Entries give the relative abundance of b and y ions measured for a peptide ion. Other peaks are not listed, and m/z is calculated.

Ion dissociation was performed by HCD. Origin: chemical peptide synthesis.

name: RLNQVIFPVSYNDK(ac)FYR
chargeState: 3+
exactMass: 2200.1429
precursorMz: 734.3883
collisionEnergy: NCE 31
mz_values: [175.119, 256.651, 306.185, 338.182, 362.727, 436.261, 484.787, 485.251, 512.294, 611.362, 655.356, 665.825, 724.446, 739.359, 770.383, 871.515, 884.426, 1047.489, 1067.636, 1134.521, 1154.668, 1233.590, 1330.643, 1477.711]
intensity_values: [8, 6, 16, 9, 12, 5, 2, 6, 22, 48, 23, 17, 85, 9, 12, 100, 34, 23, 10, 96, 6, 20, 54, 9]
label: ["y1", "b4++", "b5++", "y2", "b6++", "b7++", "b8++", "y3", "b4", "b5", "y4", "y10++", "b6", "y11++", "y5", "b7", "y6", "y7", "b9", "y8", "b10", "y9", "y10", "y11"]

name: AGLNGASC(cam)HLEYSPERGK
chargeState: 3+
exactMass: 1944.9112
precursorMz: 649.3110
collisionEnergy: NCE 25
mz_values: [129.066, 242.150, 293.669, 337.185, 356.193, 418.717, 555.753, 586.331, 608.309, 637.285, 673.363, 680.801, 688.325, 731.841, 767.359, 795.870, 836.426, 852.892, 909.434, 937.944, 965.469]
intensity_values: [3, 18, 3, 2, 11, 3, 3, 13, 3, 3, 8, 2, 7, 38, 26, 84, 7, 100, 8, 7, 5]
label: ["b2", "b3", "y5++", "y6++", "b4", "y7++", "b11++", "y5", "y10++", "b12++", "y6", "b13++", "y11++", "y12++", "y13++", "y14++", "y7", "y15++", "y16++", "y17++", "y8"]

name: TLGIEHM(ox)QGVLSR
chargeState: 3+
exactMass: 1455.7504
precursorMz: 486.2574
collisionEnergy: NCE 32
mz_values: [175.119, 215.139, 262.151, 272.160, 375.235, 403.713, 463.724, 472.243, 474.303, 531.325, 536.764, 593.306, 621.817, 659.383, 678.359, 806.419, 943.478, 1072.520]
intensity_values: [10, 23, 10, 7, 14, 2, 1, 34, 4, 21, 12, 7, 100, 32, 8, 16, 7, 4]
label: ["y1", "b2", "y2", "b3", "y3", "y7++", "b8++", "y8++", "y4", "y5", "y9++", "y10++", "y11++", "y6", "y12++", "y7", "y8", "y9"]

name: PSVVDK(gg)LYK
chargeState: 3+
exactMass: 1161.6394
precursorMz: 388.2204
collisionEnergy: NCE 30
mz_values: [147.113, 185.092, 284.160, 310.176, 383.229, 423.260, 498.256, 665.398, 780.425, 879.493]
intensity_values: [94, 33, 41, 100, 19, 37, 17, 8, 11, 8]
label: ["y1", "b2", "b3", "y2", "b4", "y3", "b5", "y4", "y5", "y6"]

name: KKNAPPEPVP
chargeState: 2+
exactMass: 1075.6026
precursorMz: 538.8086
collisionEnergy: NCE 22
mz_values: [116.071, 312.192, 431.743, 442.277, 481.277, 538.287, 635.340, 765.425, 961.547]
intensity_values: [20, 5, 7, 5, 100, 9, 5, 7, 21]
label: ["y1", "y3", "b8++", "b4", "b9++", "y5", "y6", "b7", "b9"]

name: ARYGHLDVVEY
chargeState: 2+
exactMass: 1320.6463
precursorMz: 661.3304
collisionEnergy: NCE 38
mz_values: [182.081, 228.146, 293.148, 349.690, 407.204, 448.230, 456.738, 585.289, 698.373, 813.400, 912.469, 1011.537]
intensity_values: [5, 1, 11, 5, 100, 2, 7, 16, 2, 26, 4, 1]
label: ["y1", "b2", "b5++", "b6++", "b7++", "b4", "b8++", "b5", "b6", "b7", "b8", "b9"]

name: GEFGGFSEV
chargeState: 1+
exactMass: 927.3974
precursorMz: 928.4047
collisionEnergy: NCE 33
mz_values: [118.086, 187.071, 247.129, 334.140, 391.161, 448.183, 481.229, 595.251, 682.283, 742.341]
intensity_values: [9, 100, 29, 73, 46, 75, 15, 28, 14, 13]
label: ["y1", "b2", "y2", "b3", "b4", "b5", "y4", "b6", "b7", "y7"]

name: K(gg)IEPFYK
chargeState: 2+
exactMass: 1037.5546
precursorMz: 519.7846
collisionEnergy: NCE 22
mz_values: [147.113, 310.176, 356.229, 457.245, 485.272, 554.297, 683.340, 729.393, 796.424, 892.456]
intensity_values: [39, 20, 45, 6, 69, 79, 100, 24, 16, 51]
label: ["y1", "y2", "b2", "y3", "b3", "y4", "y5", "b5", "y6", "b6"]

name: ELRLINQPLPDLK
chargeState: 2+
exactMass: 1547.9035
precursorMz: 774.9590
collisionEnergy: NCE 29
mz_values: [147.113, 260.197, 375.224, 399.235, 434.256, 472.277, 482.782, 539.324, 585.361, 625.403, 645.364, 682.413, 701.906, 710.438, 739.446, 867.505, 924.515, 964.557, 1037.599, 1077.641, 1150.683, 1289.721, 1402.805]
intensity_values: [18, 66, 1, 5, 11, 83, 11, 5, 2, 5, 5, 19, 2, 30, 9, 41, 6, 2, 1, 100, 5, 71, 15]
label: ["y1", "y2", "y3", "b3", "b7++", "y4", "b8++", "b9++", "y5", "b5", "b11++", "y6", "b12++", "y12++", "b6", "b7", "y8", "b8", "y9", "b9", "y10", "b11", "b12"]

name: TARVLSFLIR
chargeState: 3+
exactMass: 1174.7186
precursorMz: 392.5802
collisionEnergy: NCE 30
mz_values: [173.092, 175.119, 201.147, 214.634, 271.176, 274.681, 288.203, 314.692, 329.193, 401.287, 428.262, 502.324, 537.843, 541.346, 548.355, 628.378, 635.388, 748.472, 775.446, 847.540]
intensity_values: [3, 50, 2, 3, 15, 3, 66, 3, 25, 100, 28, 14, 30, 23, 49, 39, 52, 8, 18, 1]
label: ["b2", "y1", "y3++", "b4++", "b5++", "y4++", "y2", "b6++", "b3", "y3", "b4", "y8++", "y9++", "b5", "y4", "b6", "y5", "y6", "b7", "y7"]

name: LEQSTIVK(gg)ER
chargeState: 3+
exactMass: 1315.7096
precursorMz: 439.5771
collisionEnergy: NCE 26
mz_values: [175.119, 243.134, 273.653, 304.162, 323.188, 371.193, 379.730, 473.769, 537.799, 546.299, 559.272, 602.320, 645.368, 672.356, 758.452, 859.500, 946.532]
intensity_values: [20, 24, 5, 21, 26, 9, 5, 6, 10, 94, 21, 15, 100, 7, 11, 5, 9]
label: ["y1", "b2", "y3++", "y2", "y4++", "b3", "y5++", "y7++", "y8++", "y3", "b5", "y9++", "y4", "b6", "y5", "y6", "y7"]

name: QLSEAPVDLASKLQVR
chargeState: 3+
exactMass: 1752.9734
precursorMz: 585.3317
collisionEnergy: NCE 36
mz_values: [175.119, 242.150, 274.187, 322.216, 329.182, 365.732, 401.251, 402.246, 457.793, 515.330, 529.262, 564.840, 613.367, 643.425, 648.885, 730.457, 756.923, 801.494, 840.410, 914.578, 1029.605, 1128.674, 1225.726, 1296.763]
intensity_values: [19, 15, 7, 5, 3, 10, 13, 22, 18, 66, 1, 19, 100, 26, 36, 96, 11, 98, 1, 43, 73, 21, 25, 2]
label: ["y1", "b2", "y2", "y5++", "b3", "y6++", "y7++", "y3", "y8++", "y4", "b5", "y10++", "y11++", "y5", "y12++", "y6", "y14++", "y7", "b8", "y8", "y9", "y10", "y11", "y12"]

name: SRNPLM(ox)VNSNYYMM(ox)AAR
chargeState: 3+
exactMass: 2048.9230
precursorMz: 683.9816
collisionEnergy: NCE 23
mz_values: [175.119, 298.138, 317.193, 358.183, 379.670, 407.716, 461.202, 464.229, 464.737, 508.253, 518.223, 561.739, 565.275, 568.320, 595.269, 618.760, 646.806, 715.356, 728.338, 741.812, 758.332, 814.424, 902.894, 921.396, 928.467, 1035.439, 1122.471, 1129.542, 1236.514]
intensity_values: [47, 5, 14, 37, 14, 17, 14, 19, 15, 26, 5, 5, 17, 23, 64, 6, 67, 53, 7, 6, 100, 24, 14, 42, 15, 29, 28, 5, 7]
label: ["y1", "y5++", "y3", "b3", "y6++", "b7++", "y7++", "y4", "b8++", "b9++", "y8++", "y9++", "b10++", "b5", "y5", "y10++", "b11++", "b6", "b12++", "y12++", "y6", "b7", "b15++", "y7", "b8", "y8", "y9", "b10", "y10"]

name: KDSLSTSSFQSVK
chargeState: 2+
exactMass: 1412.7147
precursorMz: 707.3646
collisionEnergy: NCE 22
mz_values: [147.113, 244.129, 246.181, 331.161, 333.213, 444.245, 461.272, 531.277, 541.262, 584.778, 608.340, 632.325, 634.312, 643.317, 695.372, 719.357, 782.404, 806.389, 883.452, 953.457, 970.484, 1081.516, 1083.568, 1168.548, 1170.600, 1267.616, 1285.627]
intensity_values: [44, 68, 17, 19, 27, 40, 13, 21, 7, 16, 10, 17, 6, 6, 21, 14, 40, 10, 46, 11, 100, 18, 17, 17, 66, 33, 85]
label: ["y1", "b2", "y2", "b3", "y3", "b4", "y4", "b5", "b10++", "b11++", "y5", "b6", "b12++", "y12++", "y6", "b7", "y7", "b8", "y8", "b9", "y9", "b10", "y10", "b11", "y11", "b12", "y12"]